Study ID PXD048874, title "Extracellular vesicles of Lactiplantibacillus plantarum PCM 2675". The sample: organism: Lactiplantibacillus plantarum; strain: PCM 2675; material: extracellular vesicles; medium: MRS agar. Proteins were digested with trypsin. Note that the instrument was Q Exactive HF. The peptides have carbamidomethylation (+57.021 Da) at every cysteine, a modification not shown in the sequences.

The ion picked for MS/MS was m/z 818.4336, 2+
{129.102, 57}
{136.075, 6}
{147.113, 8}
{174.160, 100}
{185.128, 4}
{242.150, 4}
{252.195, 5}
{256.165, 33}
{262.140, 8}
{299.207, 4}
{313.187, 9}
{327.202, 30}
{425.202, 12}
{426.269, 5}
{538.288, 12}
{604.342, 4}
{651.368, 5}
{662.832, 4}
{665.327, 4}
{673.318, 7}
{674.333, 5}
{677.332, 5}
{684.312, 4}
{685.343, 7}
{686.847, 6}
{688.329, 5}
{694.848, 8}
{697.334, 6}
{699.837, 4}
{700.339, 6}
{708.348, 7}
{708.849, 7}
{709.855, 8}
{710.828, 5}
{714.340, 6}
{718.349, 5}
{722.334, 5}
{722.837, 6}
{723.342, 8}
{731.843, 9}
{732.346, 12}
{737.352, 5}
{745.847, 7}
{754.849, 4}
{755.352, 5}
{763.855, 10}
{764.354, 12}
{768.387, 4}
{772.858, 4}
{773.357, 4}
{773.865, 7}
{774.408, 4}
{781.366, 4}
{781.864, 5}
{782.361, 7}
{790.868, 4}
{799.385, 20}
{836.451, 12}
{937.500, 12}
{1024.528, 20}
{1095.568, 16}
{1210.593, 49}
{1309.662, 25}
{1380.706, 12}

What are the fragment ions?
147.113 y1+ +K, 262.140 y2+ +D, 425.202 y3+ +Y, 538.288 y4+ +L, 651.368 y5+ +I, 836.451 y7+ +GQ, 937.500 y8+ +T, 1024.528 y9+ +S, 1095.568 y10+ +A, 1210.593 y11+ +D, 1309.662 y12+ +V, 1380.706 y13+ +A, 256.165 b3+ +AAI, 327.202 b4+ +A, 426.269 b5+ +V, 129.102 y1-H2O+, 774.408 y15-NH3++, 299.207 a4+, 136.075 imm Y

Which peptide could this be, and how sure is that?
AAIAVDASTGQILYDK, 99%

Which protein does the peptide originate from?
serine-type D-Ala-D-Ala carboxypeptidase (OOJ94_08560, A0AAX6LE73, Lactiplantibacillus pentosus), residues 46 to 61; the same sequence is also encoded elsewhere (other genes: 3).

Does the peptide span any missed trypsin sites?
There are none.

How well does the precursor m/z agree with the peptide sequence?
Theory gives m/z 818.4331; the error is then +0.7 ppm.

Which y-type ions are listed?
y1, y2, y3, y4, y5, y7, y8, y9, y10, y11, y12 and y13.